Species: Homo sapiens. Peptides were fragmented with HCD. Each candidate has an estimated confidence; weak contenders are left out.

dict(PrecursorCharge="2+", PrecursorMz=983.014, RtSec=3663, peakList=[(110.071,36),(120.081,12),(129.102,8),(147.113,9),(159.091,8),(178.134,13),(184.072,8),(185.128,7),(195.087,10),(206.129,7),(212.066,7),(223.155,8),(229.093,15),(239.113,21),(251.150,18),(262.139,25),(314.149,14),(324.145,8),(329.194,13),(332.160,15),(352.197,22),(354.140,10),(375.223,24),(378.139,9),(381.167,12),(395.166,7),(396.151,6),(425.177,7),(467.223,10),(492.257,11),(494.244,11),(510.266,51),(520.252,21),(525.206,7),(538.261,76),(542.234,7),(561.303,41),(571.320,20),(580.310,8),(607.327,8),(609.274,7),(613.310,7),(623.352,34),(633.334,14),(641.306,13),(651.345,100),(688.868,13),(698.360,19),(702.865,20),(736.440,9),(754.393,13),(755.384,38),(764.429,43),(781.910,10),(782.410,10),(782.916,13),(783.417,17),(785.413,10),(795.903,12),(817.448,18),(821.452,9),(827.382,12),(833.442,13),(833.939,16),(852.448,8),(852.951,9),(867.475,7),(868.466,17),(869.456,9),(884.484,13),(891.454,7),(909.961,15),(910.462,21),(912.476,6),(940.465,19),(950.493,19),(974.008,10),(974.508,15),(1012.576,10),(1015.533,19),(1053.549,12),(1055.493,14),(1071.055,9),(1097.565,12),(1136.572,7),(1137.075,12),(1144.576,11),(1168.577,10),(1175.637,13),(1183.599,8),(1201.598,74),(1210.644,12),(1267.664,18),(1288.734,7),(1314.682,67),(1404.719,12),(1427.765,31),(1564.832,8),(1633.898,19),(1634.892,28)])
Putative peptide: LADTHLLGEFLGHWLDK
Estimated probability: 99%
Modified residues: none | Formula: C92H137N23O25 | Share of listed intensity explained: 69% | Cleavages seen: 15 of 16 | Taxon: Homo sapiens | Order not shown by the fragments: L1-A2
Identified fragments: y1 147.113 | y2 262.139 | y3 375.223 | y4 561.303 | y5 698.360 | y6 755.384 | y7 868.466 | y8 1015.533 | y9 1144.576 | y10 1201.598 | y11 1314.682 | y12 1427.765 | y13 1564.832 | y13++ 782.916 | y14++ 833.442 | b2 185.128 | b5 538.261 | b6 651.345 | b7 764.429 | b8 821.452 | b9 950.493 | b10 1097.565 | b11 1210.644 | b12 1267.664 | b13 1404.719 | b13++ 702.865 | b14++ 795.903 | b15++ 852.448 | b16++ 909.961 | y1-H2O 129.102 | b5-H2O 520.252 | b6-H2O 633.334 | a5 510.266 | a6 623.352 | p-H2O++ 974.008 | p-NH3++ 974.508 | internal-GH 195.087 | internal-HL-CO 223.155 | internal-TH 239.113 | internal-HL 251.150 | internal-HW 324.145 | internal-THL 352.197 | internal-DTH 354.140 | internal-GHW 381.167 | internal-ADTH 425.177 | internal-DTHL 467.223 | H immonium 110.071 | F immonium 120.081 | W immonium 159.091 | y13++ iso1 783.417 | y14++ iso1 833.939 | b15++ iso1 852.951 | b16++ iso1 910.462